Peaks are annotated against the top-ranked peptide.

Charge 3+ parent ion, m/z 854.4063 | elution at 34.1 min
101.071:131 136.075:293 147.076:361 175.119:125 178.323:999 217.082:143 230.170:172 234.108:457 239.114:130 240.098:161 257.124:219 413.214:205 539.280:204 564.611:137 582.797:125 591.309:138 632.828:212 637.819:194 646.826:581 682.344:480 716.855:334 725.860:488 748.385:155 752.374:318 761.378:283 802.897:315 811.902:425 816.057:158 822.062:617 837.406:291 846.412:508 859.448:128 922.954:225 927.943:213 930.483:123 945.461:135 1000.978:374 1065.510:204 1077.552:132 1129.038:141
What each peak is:
- b9^2, 646.826
- b14-H2O^2, 846.412
- b11^2, 725.860
- b10^2, 682.344
- y2, 234.108
- b13^2, 811.902
- b16^2, 1000.978
- y1, 147.076
- b11-H2O^2, 716.855
- b12-H2O^2, 752.374
- b13-H2O^2, 802.897
- Y immonium, 136.075
- b12^2, 761.378
- internal-QQ, 257.124
- b15-H2O^2, 927.943
- b7^2, 539.280
- b9-H2O^2, 637.819
- cleaved tag, 230.170
- y2-NH3, 217.082
- b18^2, 1129.038
- b7, 1077.552
- Q immonium, 101.071
- b5, 859.448
- b8^2, 582.797
- b6, 930.483
Candidate peptides:
1. [TMT6plex]-RQESEAFSQASATSYQQQASQ (very strong, 99%)
Elemental formula: C103[13C]4H166N31[15N]O41; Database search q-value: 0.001; Protein: Myomesin-1 (Myom1, Q62234); Taxon: Mus musculus; Measured neutral mass: 2560.197 Da; Peptide ends: one end was not made by the enzyme

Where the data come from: Sample from Mus musculus. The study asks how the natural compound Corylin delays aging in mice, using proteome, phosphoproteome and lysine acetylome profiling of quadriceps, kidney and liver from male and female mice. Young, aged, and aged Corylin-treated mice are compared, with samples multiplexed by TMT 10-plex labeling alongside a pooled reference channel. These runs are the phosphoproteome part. Conditions of this sample: strain: C57BL/6J; material: quadriceps muscle; extract: TiO2 phosphopeptide enrichment (acetyl-lysine flow-through); sex: female; mixed groups: young, aged, aged + Corylin, pooled reference. Protease: trypsin. Which instrument? Orbitrap Fusion Lumos.